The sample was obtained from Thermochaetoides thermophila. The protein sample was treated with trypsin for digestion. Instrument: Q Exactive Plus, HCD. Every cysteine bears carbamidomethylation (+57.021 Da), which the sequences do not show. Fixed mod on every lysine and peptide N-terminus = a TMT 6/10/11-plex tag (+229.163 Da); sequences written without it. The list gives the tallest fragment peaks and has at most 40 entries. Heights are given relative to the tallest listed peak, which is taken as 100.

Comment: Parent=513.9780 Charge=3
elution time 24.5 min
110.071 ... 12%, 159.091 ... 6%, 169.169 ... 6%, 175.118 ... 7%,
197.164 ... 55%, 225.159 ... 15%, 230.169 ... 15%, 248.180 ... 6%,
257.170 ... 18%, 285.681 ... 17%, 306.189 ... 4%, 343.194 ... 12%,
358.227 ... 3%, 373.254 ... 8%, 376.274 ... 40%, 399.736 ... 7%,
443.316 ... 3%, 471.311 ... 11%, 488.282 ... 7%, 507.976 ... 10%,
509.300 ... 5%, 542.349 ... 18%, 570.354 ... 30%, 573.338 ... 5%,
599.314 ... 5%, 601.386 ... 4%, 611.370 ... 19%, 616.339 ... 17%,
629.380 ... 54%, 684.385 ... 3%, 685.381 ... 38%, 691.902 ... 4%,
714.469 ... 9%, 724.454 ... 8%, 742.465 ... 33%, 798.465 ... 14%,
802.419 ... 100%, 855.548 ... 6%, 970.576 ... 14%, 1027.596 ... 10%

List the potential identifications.
- AGIASLLDGHK 99%

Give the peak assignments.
[(110.071, "Imm-H"), (230.169, "tag ion"), (257.170, "y2^2"), (285.681, "y3^2"), (343.194, "y4^2"), (358.227, "b2"), (376.274, "y1"), (399.736, "y5^2"), (443.316, "a3"), (471.311, "b3"), (507.976, "parent-H2O^3"), (542.349, "b4"), (570.354, "y3"), (601.386, "a5"), (611.370, "b5-H2O"), (629.380, "b5"), (685.381, "y4"), (714.469, "a6"), (724.454, "b6-H2O"), (742.465, "b6"), (798.465, "y5"), (855.548, "b7"), (970.576, "b8"), (1027.596, "b9")]

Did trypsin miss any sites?
There are none.

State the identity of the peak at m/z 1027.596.
mz=1027.596; ion=b9; description=the first 9 residues (AGIASLLDG), charge 1+

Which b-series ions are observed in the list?
b2, b3, b4, b5, b6, b7, b8 and b9.

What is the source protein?
Uncharacterized protein (CTHT_0064380, G0SEN5, Chaetomium thermophilum), residues 218 to 228.